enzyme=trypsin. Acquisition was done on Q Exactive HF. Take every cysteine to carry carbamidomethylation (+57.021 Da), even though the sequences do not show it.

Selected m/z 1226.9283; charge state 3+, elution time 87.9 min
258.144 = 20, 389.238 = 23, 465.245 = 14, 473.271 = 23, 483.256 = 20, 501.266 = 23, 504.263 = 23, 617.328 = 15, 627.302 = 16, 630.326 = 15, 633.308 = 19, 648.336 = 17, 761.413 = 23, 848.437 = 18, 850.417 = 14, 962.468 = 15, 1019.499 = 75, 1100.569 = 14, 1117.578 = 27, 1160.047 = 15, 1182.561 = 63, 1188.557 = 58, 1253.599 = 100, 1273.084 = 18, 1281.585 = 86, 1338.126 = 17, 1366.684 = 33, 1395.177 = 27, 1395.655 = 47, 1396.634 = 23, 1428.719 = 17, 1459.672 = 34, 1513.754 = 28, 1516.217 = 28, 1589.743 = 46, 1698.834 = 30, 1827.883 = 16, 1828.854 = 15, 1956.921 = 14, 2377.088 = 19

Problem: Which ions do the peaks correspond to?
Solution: y(3) = 389.238, y(4) = 504.263, y(5) = 633.308, y(7) = 848.437, y(8) = 962.468, y(9) = 1019.499, y(10) = 1182.561, y(11) = 1253.599, y(11)++ = 627.302, y(12) = 1366.684, y(13) = 1513.754, y(15) = 1698.834, y(16) = 1827.883, y(17) = 1956.921, y(20)++ = 1160.047, y(21)++ = 1188.557, y(22)++ = 1281.585, y(23)++ = 1338.126, y(24)++ = 1395.177, y(25)++ = 1459.672, y(26)++ = 1516.217, y(27)++ = 1589.743, b(3) = 258.144, b(6) = 501.266, b(7) = 648.336, b(8) = 761.413, b(11) = 1117.578, y(22)-NH3++ = 1273.084, b(6)-H2O = 483.256, b(7)-H2O = 630.326, b(11)-NH3 = 1100.569, a(6) = 473.271

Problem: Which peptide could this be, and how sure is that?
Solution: GLSSGVFLENIWGSFQEEGQFIAYGNSKEDIEK
Estimated confidence: very strong

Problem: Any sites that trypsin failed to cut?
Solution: The sequence shows 1: after K28.

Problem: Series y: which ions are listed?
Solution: y3, y4, y5, y7, y8, y9, y10, y11, y12, y13, y15, y16, y17, y20, y21, y22, y23, y24, y25, y26 and y27.

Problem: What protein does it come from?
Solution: Solute carrier family 12 member 6 (A0A7M7ITQ9), residues 403 to 435 (not unique: other genes encoding it, 5).